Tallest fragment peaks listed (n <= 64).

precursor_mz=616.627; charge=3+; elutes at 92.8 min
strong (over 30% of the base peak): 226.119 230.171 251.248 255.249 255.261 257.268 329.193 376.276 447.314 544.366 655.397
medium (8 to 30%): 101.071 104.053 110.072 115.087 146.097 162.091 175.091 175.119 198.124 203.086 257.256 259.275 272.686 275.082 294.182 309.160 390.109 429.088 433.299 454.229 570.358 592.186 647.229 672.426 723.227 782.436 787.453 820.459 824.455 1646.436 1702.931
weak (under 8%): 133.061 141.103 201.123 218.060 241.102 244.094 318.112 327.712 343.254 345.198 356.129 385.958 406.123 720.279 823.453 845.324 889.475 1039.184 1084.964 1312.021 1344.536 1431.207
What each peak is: y1 +K(tmt) at 376.276 | y2 +A at 447.314 | y3 +P at 544.366 | y3 2+ at 272.686 | y4 +Q at 672.426 | y5 +D at 787.453 | b2 +MA at 203.086 | b3 +D at 318.112 | b6 +C(cam)GG at 592.186 | b7 +M at 723.227 | y4-NH3 at 655.397 | a2 at 175.091 | internal C(cam)GG at 275.082 | internal DC(cam)GG at 390.109 | internal C(cam)GGM at 406.123 | internal PQID at 454.229 | imm Q at 101.071 | imm M at 104.053 | tag ion at 230.171
Putative peptide: MADC(cam)GGMPQIDQPAK(tmt)
Probability: 0.99
Monoisotopic mass: 1846.8579 Da
Backbone bonds with an ion: 9 of 14
Order taken from the database: M1-A2, C4-G6, P8-I10

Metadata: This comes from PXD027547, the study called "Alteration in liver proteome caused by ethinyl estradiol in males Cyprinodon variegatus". Sample from Cyprinodon variegatus. Conditions of this sample: run type: fraction series; material: liver; sex: male; TMT mix: 5 ethinyl estradiol 100 ng/L pools and 5 solvent control (DMSO) pools; time: 7 days exposure. The digesting enzyme was trypsin. Instrument of acquisition: LTQ Orbitrap Elite.